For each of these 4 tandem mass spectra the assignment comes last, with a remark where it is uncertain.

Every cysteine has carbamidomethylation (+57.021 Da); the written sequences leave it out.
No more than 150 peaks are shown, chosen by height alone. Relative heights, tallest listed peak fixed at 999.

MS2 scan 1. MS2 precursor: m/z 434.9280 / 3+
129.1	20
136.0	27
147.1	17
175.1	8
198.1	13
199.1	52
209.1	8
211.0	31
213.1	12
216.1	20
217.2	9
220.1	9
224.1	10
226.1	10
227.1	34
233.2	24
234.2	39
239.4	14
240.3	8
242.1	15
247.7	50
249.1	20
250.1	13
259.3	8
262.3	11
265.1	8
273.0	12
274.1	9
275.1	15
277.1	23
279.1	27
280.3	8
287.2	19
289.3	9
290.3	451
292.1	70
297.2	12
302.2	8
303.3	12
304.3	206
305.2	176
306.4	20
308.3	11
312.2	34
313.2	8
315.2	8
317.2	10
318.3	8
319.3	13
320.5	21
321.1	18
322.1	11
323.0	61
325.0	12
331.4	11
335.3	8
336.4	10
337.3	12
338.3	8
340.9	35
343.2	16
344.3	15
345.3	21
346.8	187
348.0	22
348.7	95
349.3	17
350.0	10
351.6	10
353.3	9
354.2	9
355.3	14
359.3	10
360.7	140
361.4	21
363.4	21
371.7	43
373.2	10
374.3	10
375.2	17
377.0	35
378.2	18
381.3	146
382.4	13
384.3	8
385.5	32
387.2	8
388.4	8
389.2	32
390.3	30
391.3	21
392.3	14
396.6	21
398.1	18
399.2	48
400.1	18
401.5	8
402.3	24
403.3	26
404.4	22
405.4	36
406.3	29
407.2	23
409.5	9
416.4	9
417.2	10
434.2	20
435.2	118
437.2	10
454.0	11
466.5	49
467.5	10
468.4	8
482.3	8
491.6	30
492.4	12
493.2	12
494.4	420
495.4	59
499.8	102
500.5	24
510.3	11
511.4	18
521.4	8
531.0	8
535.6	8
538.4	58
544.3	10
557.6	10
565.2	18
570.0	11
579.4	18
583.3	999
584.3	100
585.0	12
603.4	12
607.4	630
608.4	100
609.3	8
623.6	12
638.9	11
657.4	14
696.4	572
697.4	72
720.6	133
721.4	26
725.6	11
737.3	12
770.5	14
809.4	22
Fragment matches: no ion series assigned
Proposed sequence: not identified

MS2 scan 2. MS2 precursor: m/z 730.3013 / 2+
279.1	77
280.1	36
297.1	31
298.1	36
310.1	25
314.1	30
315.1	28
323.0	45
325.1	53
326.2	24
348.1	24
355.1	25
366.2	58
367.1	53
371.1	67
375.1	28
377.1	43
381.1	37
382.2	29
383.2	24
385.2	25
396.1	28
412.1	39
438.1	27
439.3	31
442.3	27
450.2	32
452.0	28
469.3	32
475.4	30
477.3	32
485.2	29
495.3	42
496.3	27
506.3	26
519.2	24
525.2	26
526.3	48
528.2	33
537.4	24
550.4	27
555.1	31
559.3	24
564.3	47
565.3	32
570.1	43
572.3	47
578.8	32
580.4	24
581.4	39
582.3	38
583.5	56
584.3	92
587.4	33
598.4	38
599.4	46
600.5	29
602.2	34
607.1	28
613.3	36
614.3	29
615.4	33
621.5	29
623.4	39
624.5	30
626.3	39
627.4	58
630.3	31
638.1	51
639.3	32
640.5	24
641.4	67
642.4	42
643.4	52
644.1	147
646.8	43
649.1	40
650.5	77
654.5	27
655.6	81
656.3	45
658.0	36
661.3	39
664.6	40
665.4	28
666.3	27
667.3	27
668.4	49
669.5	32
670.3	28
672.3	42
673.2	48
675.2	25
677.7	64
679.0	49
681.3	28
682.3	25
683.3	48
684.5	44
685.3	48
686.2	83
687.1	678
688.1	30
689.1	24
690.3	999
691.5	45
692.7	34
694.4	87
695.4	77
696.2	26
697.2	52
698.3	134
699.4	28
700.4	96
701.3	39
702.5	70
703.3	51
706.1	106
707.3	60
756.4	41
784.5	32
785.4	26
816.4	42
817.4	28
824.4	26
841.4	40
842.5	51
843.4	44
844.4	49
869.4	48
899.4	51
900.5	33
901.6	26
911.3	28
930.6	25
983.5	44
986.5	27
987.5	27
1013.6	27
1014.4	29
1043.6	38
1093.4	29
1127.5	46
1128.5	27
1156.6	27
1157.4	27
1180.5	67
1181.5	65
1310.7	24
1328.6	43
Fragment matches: no ion series assigned
Proposed sequence: unassigned

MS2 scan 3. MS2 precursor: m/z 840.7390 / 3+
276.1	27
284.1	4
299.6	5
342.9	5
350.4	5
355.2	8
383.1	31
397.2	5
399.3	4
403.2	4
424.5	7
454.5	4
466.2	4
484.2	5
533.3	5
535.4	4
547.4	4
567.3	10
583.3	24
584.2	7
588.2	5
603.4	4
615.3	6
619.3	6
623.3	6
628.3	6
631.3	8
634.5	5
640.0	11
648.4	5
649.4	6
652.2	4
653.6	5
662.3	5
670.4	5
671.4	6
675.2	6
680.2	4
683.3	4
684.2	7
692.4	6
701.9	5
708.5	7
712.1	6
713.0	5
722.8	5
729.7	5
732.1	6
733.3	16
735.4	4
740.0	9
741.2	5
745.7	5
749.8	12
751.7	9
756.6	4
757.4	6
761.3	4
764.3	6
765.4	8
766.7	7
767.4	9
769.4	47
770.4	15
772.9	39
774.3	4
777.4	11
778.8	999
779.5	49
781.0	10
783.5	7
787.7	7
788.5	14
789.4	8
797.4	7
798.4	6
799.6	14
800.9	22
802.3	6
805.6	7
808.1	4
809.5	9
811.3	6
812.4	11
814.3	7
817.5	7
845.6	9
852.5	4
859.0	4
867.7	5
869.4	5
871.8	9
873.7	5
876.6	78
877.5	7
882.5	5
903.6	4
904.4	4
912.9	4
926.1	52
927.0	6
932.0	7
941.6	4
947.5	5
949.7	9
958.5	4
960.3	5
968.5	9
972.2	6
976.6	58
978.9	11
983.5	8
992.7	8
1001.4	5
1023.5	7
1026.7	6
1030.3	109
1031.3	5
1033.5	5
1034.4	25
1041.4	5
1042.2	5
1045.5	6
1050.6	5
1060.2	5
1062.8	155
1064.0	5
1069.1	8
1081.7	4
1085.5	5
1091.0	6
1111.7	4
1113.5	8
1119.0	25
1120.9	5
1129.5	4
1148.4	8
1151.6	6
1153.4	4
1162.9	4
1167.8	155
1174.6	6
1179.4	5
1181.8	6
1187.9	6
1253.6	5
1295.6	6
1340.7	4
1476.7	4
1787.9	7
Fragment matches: no ion series assigned
Proposed sequence: unidentified

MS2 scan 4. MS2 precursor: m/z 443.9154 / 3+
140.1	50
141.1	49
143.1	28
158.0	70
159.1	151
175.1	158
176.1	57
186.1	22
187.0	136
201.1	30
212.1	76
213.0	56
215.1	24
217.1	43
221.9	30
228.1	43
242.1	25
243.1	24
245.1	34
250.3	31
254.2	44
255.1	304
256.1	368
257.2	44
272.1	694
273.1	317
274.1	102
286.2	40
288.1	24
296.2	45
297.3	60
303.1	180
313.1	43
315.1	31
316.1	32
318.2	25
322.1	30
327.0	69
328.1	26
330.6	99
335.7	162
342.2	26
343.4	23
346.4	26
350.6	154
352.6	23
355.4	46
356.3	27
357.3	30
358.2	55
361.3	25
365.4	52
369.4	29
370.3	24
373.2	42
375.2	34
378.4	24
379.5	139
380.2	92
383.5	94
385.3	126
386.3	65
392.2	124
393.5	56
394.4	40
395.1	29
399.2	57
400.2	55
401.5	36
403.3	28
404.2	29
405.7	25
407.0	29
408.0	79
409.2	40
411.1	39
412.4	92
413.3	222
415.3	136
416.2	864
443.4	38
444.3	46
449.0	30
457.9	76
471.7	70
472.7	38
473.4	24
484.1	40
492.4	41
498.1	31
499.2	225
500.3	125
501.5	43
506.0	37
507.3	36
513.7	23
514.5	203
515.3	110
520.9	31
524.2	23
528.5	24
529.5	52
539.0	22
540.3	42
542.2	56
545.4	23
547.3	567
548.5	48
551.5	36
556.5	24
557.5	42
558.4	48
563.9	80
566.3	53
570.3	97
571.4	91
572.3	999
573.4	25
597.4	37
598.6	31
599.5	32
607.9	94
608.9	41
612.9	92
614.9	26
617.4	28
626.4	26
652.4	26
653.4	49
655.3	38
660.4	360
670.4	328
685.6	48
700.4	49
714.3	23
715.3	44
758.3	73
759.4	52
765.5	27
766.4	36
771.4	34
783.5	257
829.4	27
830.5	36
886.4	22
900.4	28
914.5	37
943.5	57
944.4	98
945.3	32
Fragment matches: 572.3 is y9²⁺ | 416.2 is y3 | 272.1 is b5²⁺ | 547.3 is y4 | 660.4 is y5 | 670.4 is b6 | 783.5 is b7 | 514.5 is b9²⁺ | 303.1 is y2 | 335.7 is b6²⁺ | 175.1 is y1 | 159.1 is a2 | 187.0 is b2 | 392.2 is b7²⁺ | 330.6 is y5²⁺ | 607.9 is y10²⁺ | 548.5 is y4+i | 914.5 is b8
Proposed sequence: DANKLQIMLQR [secure]

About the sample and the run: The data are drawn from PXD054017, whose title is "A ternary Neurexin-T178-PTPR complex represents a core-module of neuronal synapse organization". Species in the dataset: Mus musculus and Rattus norvegicus. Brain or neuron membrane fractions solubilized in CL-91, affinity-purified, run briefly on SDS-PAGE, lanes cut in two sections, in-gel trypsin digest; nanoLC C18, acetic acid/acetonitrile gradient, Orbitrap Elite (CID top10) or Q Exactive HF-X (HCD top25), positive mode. Sample conditions: material: brain membrane fraction; treatment: affinity purification with anti-NRX1-3; method: Orbitrap Elite, CID top10. The peptides come from proteins digested with trypsin. Fragment masses are of low resolution, good to about 0.5 m/z.